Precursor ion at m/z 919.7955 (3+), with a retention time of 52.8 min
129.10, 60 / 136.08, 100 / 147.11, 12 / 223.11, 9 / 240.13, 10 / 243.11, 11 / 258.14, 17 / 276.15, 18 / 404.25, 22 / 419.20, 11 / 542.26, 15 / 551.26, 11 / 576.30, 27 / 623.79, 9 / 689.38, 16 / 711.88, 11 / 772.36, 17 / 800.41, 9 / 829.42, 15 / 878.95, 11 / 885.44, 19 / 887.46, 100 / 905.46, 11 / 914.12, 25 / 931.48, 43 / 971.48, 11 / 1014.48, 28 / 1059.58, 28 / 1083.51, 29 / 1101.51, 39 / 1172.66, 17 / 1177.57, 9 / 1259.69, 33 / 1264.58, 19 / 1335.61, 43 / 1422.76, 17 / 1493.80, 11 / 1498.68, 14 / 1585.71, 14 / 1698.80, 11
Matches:
  (+43.01)-IDTRNELESYAYSLKNQIGDKEK, 99%
Modifications: carbamylation on the N-terminus
Monoisotopic mass: 2756.3617 Da
Precursor error: +1.1 ppm
Intensity explained: 83%
Explained peaks:
imm(Y): 136.08
a1: 129.10
b11: 1335.61
y8: 931.48
b9: 1101.51
y11: 1259.69
b9-H2O: 1083.51
b8: 1014.48
y9: 1059.58
y5: 576.30
prec-NH3+++: 914.12
y3: 404.25
b10: 1264.58
b7: 885.44
y2: 276.15
b6: 772.36
y12: 1422.76
y2-H2O: 258.14
y10: 1172.66
y6: 689.38
y21+++: 829.42
b9-H2O++: 542.26
b13: 1585.71
b12: 1498.68
y1: 147.11
y13: 1493.80
y12++: 711.88
b14: 1698.80
b9++: 551.26
internal-NQ: 243.11
b20++: 1177.57
y7-NH3: 800.41
b10-H2O++: 623.79

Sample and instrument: The sample under study is from Homo sapiens. Experimental condition: clinical group: histologically normal; time: fetal; material: testis; extract: basic reversed-phase peptide fractionation; method: basic reversed-phase fractionation, LTQ Orbitrap Elite; fraction: 08. The peptides result from digestion with trypsin. Ions fragmented via HCD.